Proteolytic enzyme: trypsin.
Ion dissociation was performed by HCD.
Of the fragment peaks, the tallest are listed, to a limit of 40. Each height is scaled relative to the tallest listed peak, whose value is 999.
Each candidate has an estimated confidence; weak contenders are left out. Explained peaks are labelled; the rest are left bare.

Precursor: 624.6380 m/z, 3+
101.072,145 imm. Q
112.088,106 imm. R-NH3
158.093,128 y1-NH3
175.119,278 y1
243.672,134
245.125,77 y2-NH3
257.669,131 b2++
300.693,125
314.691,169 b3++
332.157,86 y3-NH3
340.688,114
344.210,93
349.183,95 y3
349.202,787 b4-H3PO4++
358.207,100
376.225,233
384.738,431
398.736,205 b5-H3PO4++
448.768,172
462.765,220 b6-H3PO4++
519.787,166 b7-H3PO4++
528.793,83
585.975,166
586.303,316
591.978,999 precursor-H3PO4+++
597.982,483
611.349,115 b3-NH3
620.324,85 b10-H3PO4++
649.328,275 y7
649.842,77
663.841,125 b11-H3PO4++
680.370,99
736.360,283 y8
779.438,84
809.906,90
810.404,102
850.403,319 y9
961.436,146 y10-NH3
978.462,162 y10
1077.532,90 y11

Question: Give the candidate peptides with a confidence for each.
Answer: [TMT6plex]-RQNS[Phospho]VQNSGGSVSSR
Conf.: high, 99%

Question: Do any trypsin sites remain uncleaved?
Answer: 1 skipped, after R1.

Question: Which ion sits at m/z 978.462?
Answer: Peak at m/z 978.462, assigned y10: the last 10 residues (QNSGGSVSSR), charge 1+.